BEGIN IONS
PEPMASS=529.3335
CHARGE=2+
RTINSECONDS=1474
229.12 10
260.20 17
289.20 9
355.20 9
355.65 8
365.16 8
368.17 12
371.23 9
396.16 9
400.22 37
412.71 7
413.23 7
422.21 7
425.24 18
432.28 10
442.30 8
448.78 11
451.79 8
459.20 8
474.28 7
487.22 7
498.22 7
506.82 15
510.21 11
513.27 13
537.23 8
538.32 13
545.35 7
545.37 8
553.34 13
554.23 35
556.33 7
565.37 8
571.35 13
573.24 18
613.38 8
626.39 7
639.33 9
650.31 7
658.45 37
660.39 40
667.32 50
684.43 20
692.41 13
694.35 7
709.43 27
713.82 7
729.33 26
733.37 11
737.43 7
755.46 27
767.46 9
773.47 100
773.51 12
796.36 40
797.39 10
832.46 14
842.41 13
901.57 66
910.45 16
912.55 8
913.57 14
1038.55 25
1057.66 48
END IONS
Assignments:
432.28 → y4
545.37 → y5
658.45 → y6
773.47 → y7
901.57 → y8
400.22 → b3
626.39 → b5
755.46 → y7-H2O
709.43 → b6-H2O
1057.66 → precursor
Sequence: [+57.0215]-VKDLLTLAK
Assignment confidence: good, 85%
Modified residues: carbamidomethylation on the N-terminus
Molecular formula: C48H88N12O14
Calculated mass: 1056.6543 Da
Matched intensity: 34%
Cleavages seen: 5 of 8
From protein: Cytospin-A (Specc1l, Q2KN98)
Location: 185-193
Taxon: Mus musculus
Neutral mass: 1056.652 Da
Stretches of unproven order: T6-K9

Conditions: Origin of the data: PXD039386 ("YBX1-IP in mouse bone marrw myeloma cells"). The origin of the sample is Mus musculus. Proteins were digested with trypsin. Instrument and fragmentation method: Q Exactive HF, CID.